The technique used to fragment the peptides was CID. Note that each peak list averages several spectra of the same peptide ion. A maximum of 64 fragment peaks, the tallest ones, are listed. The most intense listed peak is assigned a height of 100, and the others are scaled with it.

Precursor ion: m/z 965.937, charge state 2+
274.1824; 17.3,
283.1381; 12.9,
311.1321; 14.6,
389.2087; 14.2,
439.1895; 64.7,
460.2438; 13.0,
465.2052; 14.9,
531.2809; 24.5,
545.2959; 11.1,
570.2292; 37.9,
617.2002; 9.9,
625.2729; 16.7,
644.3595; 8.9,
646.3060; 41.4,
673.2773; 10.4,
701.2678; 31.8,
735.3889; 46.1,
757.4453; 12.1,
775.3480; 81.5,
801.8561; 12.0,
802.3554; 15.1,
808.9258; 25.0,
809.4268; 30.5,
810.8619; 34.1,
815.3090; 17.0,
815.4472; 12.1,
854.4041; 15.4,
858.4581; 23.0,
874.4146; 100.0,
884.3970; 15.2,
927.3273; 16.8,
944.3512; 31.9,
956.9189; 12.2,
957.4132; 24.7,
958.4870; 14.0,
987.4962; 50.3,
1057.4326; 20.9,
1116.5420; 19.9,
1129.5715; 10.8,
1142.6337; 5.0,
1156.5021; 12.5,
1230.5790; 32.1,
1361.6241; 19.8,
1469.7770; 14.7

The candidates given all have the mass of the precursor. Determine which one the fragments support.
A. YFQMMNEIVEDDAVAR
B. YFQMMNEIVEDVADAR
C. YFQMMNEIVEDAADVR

Best fit: C

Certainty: secure, 99%
Ion assignments: 274.1824 -> y2, 283.1381 -> a2, 311.1321 -> b2, 389.2087 -> y3, 439.1895 -> b3, 460.2438 -> y4, 531.2809 -> y5, 570.2292 -> b4, 646.3060 -> y6, 673.2773 -> a5, 701.2678 -> b5, 775.3480 -> y7, 801.8561 -> y14-18^2+, 802.3554 -> y14-18^2+ M+1, 810.8619 -> y14^2+, 815.3090 -> b6, 874.4146 -> y8, 884.3970 -> y15^2+, 927.3273 -> b7-17, 944.3512 -> b7, 956.9189 -> precursor-18^2+, 957.4132 -> precursor-17^2+, 987.4962 -> y9, 1057.4326 -> b8, 1116.5420 -> y10, 1156.5021 -> b9, 1230.5790 -> y11, 1361.6241 -> y12